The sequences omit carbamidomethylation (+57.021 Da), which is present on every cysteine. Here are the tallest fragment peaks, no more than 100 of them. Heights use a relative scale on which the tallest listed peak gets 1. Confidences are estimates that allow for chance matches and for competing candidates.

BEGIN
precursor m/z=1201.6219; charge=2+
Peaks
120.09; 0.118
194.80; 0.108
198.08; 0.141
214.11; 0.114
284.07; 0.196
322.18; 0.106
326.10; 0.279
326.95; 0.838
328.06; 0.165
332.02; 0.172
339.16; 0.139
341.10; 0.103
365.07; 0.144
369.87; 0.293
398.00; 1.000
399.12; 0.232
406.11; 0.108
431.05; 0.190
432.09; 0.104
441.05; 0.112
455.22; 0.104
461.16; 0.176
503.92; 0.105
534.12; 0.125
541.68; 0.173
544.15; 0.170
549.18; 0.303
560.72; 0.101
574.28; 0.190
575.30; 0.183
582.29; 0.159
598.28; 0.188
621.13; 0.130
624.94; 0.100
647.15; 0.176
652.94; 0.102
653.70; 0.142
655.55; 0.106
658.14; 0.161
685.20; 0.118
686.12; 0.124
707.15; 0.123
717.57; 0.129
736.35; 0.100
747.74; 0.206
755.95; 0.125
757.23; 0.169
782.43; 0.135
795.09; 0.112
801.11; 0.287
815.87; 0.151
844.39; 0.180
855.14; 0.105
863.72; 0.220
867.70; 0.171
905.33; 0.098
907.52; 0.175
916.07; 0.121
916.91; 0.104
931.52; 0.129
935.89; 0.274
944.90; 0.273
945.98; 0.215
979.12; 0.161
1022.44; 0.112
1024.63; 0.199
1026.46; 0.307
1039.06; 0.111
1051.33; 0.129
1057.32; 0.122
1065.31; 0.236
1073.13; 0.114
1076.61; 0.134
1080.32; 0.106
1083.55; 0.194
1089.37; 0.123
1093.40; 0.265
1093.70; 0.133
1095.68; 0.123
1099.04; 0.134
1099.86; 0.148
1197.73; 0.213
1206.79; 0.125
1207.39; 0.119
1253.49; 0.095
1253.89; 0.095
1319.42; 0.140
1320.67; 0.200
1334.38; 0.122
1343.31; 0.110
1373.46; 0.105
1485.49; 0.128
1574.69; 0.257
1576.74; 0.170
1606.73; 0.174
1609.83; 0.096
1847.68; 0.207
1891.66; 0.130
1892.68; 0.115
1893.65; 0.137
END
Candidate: (-17.03)-QSQAIPADFAALIADKTEGFLGR
Chance of being right: 0.90
Chemical formula: C108H168N28O34
Precursor error: +0.6 ppm
Share of listed intensity explained: 19%
Protein: Nephrocystin 3-like N-terminal domain-containing protein (Tery_3205, Q10ZJ9)
Location: 225-247
Measured neutral mass: 2401.229 Da
Identified fragments: imm(F) = 120.09, b3 = 326.95, b4 = 398.00, b4 isotope = 399.12, y5 = 549.18, y9 = 1022.44, b11-18 = 1065.31, y10 = 1093.40, b16-17 = 1606.73

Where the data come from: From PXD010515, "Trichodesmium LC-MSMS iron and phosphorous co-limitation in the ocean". Species: Trichodesmium erythraeum IMS101. Recorded for this sample: strain: IMS101. Digestion enzyme: trypsin. The peptides were measured on Orbitrap Fusion. The fragment scans are low resolution (about ±0.5 m/z).